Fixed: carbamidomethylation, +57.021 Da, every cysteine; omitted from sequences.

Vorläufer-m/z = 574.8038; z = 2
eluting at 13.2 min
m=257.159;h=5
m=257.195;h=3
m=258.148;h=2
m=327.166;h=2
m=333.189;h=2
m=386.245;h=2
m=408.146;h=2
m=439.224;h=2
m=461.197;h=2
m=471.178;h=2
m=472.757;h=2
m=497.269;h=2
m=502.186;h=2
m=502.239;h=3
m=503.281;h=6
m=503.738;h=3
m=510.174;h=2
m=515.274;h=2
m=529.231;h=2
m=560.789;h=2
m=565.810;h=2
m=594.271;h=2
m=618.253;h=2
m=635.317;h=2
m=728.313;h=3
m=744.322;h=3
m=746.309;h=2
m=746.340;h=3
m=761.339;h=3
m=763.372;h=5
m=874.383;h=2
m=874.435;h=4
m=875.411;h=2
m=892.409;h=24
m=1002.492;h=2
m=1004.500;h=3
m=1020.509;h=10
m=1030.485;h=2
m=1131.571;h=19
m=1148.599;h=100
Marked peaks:
m/z 503.281: y4
m/z 763.372: y6
m/z 892.409: y7
m/z 1020.509: y8
m/z 257.195: b2
m/z 386.245: b3
m/z 515.274: b4
m/z 258.148: b4^2+
m/z 761.339: b6
m/z 874.435: b7
m/z 1002.492: b8
m/z 257.159: y2-H2O
m/z 746.340: y6-NH3
m/z 874.383: y7-H2O
m/z 502.239: y8-NH3^2+
m/z 497.269: b4-H2O
m/z 744.322: b6-NH3
m/z 1148.599: precursor
Call: KKEEMDLQK
P(correct): 99%
Close rivals: none close
Mods: none
Formula: C48H85N13O17S
Calculated mass: 1147.5907 Da
Precursor error: +2.0 ppm
Explained intensity: 73%
Cleavages seen: 8 of 8
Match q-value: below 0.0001
Protein: DNA polymerase III subunit alpha (dnaE1, B8GWS6)
Position in protein: 709-717
Observed mass: 1147.593 Da

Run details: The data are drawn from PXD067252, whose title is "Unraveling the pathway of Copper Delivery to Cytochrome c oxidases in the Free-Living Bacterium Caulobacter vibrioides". Sample species: Caulobacter vibrioides NA1000. Proteins were digested with trypsin. Measurements were performed with timsTOF Pro as the instrument.